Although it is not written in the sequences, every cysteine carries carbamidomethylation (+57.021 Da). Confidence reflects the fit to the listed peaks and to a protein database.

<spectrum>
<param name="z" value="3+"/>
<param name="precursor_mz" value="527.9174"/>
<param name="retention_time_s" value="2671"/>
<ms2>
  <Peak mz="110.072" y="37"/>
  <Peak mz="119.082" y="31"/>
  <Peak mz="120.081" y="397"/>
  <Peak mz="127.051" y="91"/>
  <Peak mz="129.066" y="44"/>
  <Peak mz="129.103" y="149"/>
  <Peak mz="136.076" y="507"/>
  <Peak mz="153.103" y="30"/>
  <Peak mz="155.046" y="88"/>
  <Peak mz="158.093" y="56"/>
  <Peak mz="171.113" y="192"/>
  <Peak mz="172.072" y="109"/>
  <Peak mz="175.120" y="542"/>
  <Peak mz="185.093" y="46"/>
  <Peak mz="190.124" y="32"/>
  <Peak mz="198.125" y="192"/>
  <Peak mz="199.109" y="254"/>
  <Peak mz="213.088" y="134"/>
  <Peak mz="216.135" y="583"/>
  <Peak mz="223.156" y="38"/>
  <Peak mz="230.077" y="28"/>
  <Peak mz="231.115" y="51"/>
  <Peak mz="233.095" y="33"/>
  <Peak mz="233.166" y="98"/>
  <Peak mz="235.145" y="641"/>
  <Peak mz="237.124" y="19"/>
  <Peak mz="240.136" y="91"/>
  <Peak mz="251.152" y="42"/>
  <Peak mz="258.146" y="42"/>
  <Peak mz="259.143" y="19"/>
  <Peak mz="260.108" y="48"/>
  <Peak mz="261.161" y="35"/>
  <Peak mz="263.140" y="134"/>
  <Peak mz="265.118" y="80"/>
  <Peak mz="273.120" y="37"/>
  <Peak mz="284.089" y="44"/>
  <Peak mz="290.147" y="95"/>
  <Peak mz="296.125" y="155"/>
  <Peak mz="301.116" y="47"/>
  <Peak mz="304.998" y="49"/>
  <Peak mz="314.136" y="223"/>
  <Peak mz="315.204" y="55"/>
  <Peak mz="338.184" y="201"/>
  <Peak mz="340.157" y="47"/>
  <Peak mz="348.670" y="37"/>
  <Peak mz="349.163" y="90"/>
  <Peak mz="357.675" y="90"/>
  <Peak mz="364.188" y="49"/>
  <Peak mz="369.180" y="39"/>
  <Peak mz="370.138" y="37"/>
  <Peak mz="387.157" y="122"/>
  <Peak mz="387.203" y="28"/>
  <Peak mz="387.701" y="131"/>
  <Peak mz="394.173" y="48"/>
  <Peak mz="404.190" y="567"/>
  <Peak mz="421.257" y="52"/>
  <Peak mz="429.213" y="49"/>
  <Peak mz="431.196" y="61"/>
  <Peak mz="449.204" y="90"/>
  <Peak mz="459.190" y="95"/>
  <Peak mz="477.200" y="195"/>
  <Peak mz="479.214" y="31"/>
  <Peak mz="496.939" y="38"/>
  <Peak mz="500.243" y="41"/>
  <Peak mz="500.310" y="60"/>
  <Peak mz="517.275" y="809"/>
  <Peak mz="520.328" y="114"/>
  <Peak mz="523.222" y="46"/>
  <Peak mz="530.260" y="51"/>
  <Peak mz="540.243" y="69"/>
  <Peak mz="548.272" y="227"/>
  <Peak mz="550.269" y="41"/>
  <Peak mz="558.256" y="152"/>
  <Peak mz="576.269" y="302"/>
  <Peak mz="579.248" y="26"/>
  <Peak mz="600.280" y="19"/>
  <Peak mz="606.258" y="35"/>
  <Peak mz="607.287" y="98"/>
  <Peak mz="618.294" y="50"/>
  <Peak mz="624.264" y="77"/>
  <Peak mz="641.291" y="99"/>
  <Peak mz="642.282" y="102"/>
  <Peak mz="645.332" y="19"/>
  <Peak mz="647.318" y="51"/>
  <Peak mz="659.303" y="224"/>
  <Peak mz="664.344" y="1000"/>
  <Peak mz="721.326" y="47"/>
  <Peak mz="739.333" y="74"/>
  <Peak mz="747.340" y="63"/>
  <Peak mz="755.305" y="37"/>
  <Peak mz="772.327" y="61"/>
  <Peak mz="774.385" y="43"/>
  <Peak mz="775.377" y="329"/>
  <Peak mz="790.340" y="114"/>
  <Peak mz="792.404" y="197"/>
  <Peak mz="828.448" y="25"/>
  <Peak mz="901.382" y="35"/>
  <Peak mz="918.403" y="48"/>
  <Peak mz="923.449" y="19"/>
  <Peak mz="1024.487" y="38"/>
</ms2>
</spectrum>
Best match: GNEKETMQFLNDR
Chance of being right: 99%
Lower-ranked matches: none in contention
Mods: none; Formula: C65H104N20O24S; Theoretical neutral mass: 1580.7253 Da; Mass error: +3.2 ppm; Share of listed intensity explained: 47%; Bonds covered: 11 of 12; Species: Homo sapiens; Neutral mass: 1580.730 Da; Residues the ladder does not order: G1-N2
Ions assigned:
* 120.081 = imm(F)
* 155.046 = b(2)-17
* 158.093 = y(1)-17
* 172.072 = b(2)
* 175.120 = y(1)
* 230.077 = int ND
* 233.095 = int TM
* 233.166 = int FL-28
* 240.136 = int EK-18
* 258.146 = int EK
* 259.143 = y(4)^2
* 260.108 = int MQ
* 261.161 = int FL
* 273.120 = a(3)
* 284.089 = b(3)-17
* 290.147 = y(2)
* 301.116 = b(3)
* 387.701 = y(6)-18^2
* 404.190 = y(3)
* 429.213 = b(4)
* 517.275 = y(4)
* 530.260 = a(5)
* 540.243 = b(5)-18
* 558.256 = b(5)
* 641.291 = b(6)-18
* 642.282 = b(6)-17
* 647.318 = y(5)-17
* 659.303 = b(6)
* 664.344 = y(5)
* 772.327 = b(7)-18
* 775.377 = y(6)-17
* 790.340 = b(7)
* 792.404 = y(6)
* 901.382 = b(8)-17
* 918.403 = b(8)
* 923.449 = y(7)
* 1024.487 = y(8)

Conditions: The specimen is from Homo sapiens. Fragmentation was carried out by HCD.